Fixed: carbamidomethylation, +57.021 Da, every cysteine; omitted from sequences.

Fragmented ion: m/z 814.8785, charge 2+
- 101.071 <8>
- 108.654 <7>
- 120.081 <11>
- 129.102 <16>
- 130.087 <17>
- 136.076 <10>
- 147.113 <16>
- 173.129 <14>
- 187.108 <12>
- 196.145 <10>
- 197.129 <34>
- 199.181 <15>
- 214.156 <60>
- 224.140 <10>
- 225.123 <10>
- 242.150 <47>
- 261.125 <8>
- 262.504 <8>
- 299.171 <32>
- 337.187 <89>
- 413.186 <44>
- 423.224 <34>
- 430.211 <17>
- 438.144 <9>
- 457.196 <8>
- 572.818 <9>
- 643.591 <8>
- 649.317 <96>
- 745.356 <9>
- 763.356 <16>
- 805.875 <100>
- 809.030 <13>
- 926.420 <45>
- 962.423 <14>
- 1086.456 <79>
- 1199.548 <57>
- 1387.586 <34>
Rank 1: QLGMICYNPEFEK
Estimated confidence: 99%
Mods: only the fixed ones
Mass error: +3.1 ppm
Neutral mass: 1627.742 Da
Order taken from the database: Q1-L2, P9-E10, F11-E12
Explained peaks: 101.071: a1+; 120.081: F immonium; 129.102: y1-H2O+; 130.087: y1-NH3+; 136.076: Y immonium; 147.113: y1+; 214.156: a2+; 224.140: b2-H2O+; 225.123: b2-NH3+; 242.150: b2+; 299.171: b3+; 413.186: b4-NH3+; 423.224: y3+; 430.211: b4+; 438.144: internal CYN; 649.317: y5+; 745.356: y6-H2O+; 763.356: y6+; 805.875: p-H2O++; 926.420: y7+; 962.423: b8-H2O+; 1086.456: y8+; 1199.548: y9+; 1387.586: y11+

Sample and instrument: The sample under study is from Homo sapiens. Recorded for this sample: material: colorectal tissue, microdissected cells (FFPE); clinical group: normal mucosa. Fragmentation | HCD.